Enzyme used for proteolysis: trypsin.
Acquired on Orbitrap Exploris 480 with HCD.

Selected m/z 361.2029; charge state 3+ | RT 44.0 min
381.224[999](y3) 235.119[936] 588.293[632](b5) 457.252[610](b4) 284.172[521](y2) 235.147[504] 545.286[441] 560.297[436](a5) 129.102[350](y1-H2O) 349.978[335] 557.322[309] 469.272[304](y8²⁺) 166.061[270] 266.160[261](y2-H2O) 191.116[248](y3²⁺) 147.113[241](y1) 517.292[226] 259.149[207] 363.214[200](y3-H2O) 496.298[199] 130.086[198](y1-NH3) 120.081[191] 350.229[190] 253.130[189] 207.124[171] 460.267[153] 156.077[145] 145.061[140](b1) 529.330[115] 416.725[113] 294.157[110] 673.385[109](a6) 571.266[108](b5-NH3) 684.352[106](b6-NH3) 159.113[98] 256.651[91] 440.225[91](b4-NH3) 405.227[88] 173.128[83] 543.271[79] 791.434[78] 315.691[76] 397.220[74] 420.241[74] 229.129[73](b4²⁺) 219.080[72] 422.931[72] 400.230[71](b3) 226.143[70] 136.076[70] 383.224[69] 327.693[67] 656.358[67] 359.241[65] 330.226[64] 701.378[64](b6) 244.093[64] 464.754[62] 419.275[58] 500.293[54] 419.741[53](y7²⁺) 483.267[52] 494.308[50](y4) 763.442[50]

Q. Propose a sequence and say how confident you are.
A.
1. (+43.01)-TVRGMIPHK 90%

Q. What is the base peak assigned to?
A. Peak at m/z 381.224, assigned y3: the last 3 residues (PHK), charge 1+.

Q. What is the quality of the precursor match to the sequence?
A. Referenced to the computed m/z of 361.2027, the error is +0.6 ppm.

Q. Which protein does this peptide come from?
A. Large ribosomal subunit protein uL13 (LOC113507777, A0A7E5X019), residues 85 to 93.